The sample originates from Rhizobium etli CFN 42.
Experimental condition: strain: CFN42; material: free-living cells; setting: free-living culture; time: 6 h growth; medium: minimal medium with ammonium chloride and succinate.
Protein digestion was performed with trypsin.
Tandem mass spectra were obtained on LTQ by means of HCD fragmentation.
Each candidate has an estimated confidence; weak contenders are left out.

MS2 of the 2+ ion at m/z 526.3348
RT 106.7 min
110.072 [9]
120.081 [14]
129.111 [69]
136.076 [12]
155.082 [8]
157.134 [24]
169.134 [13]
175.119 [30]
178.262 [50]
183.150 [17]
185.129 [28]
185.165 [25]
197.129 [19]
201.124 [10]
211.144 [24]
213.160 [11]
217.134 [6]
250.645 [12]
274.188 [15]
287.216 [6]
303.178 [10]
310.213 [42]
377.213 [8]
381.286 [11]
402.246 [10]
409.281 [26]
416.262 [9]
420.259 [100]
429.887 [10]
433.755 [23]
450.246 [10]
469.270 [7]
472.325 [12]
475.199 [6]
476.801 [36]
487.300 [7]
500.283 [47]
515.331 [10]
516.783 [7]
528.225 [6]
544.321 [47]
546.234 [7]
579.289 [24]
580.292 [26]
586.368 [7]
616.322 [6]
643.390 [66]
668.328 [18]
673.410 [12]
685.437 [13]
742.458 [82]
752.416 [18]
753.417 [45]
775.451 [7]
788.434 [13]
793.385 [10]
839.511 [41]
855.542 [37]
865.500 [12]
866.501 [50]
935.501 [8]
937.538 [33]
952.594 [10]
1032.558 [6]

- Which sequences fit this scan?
  #1 VPLVVGAGALR, 99%

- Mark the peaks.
  175.12 -> y1 +R; 416.26 -> y4 +GAL; 487.30 -> y5 +A; 544.32 -> y6 +G; 643.39 -> y7 +V; 742.46 -> y8 +V; 855.54 -> y9 +L; 952.59 -> y10 +P; 476.80 -> y10++; 197.13 -> b2 +VP; 310.21 -> b3 +L; 409.28 -> b4 +V; 169.13 -> a2; 381.29 -> a4

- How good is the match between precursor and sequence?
  We calculate m/z 526.3348, so the error is +0.1 ppm.

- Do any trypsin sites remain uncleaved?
  Missed cleavages: none.

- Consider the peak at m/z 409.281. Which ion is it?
  That peak, m/z 409.281, is b4: the first 4 residues (VPLV), charge 1+.

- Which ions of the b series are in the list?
  b2, b3 and b4.